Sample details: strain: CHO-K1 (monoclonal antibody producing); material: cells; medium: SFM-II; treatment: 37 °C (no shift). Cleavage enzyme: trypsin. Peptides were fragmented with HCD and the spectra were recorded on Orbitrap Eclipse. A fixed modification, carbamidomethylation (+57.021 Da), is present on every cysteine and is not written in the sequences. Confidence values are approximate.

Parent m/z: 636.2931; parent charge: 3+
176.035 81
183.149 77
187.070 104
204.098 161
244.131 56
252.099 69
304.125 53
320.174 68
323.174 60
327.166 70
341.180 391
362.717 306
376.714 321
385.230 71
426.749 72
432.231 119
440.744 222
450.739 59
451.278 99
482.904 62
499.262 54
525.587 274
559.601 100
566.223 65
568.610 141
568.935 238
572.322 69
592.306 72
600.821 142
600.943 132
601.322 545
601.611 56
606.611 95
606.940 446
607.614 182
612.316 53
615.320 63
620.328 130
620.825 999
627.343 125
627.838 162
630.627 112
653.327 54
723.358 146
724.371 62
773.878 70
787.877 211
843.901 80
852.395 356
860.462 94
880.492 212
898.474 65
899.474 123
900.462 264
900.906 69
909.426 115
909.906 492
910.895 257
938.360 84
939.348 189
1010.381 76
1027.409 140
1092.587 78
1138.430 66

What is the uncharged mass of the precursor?
Mass (neutral) 1905.857 Da, computed as (m/z − 1.00728) × 3.

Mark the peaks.
y2 +NA: 204.098
y9: 1027.409
b5^2+: 320.174
b6^2+ +L: 376.714
b7 +Q: 880.492
b7^2+: 440.744
b9 +PD: 1092.587
b10^2+ +H: 615.320
b12^2+ +TD: 723.358
b13^2+ +E: 787.877
b14^2+ +E: 852.395
b15^2+ +N: 909.426
y2-NH3: 187.070
y9-NH3: 1010.381
y10-NH3: 1138.430
b7-NH3^2+: 432.231
b14-NH3^2+: 843.901
b15-NH3^2+: 900.906
p-NH3^3+: 630.627
internal PDHTD: 566.223

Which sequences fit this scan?
RKPCPLQPDHTDEENA
Posterior probability: 99%

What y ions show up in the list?
y2 and y9.

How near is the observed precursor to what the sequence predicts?
The m/z calculates to 636.2953, so the error is -3.4 ppm.

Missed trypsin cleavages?
Missed cleavage count: 1; located after R1.